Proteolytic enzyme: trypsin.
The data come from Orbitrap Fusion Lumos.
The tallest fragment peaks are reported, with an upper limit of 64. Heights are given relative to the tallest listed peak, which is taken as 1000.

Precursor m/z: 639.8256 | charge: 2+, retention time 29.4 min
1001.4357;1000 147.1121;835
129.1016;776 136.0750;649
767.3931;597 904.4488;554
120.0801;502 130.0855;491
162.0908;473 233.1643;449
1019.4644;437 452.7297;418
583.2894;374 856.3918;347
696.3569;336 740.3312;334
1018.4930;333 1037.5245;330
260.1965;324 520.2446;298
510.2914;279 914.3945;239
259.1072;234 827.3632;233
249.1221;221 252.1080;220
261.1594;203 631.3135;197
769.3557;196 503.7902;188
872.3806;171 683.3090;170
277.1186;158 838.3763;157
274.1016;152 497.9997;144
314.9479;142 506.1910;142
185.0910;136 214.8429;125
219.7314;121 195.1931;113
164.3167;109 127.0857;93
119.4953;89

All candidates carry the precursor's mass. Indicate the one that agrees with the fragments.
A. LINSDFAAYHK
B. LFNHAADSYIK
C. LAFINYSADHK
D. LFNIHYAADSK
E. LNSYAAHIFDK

B, which is LFNHAADSYIK. b and y ion matches: 2 for A, 12 for B, 2 for C, 6 for D and 2 for E.

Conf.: near certain, 99%
Peak identities: 120.0801 [F immonium], 129.1016 [y1-H2O], 130.0855 [y1-NH3], 136.0750 [Y immonium], 147.1121 [y1], 233.1643 [a2], 252.1080 [int. NH], 260.1965 [y2], 261.1594 [b2], 274.1016 [int. ADS], 452.7297 [y8^2+], 510.2914 [y4], 631.3135 [precursor-NH3^2+], 696.3569 [y6], 767.3931 [y7], 769.3557 [b7], 838.3763 [b8-H2O], 856.3918 [b8], 904.4488 [y8], 1001.4357 [b9-H2O], 1018.4930 [y9], 1019.4644 [b9]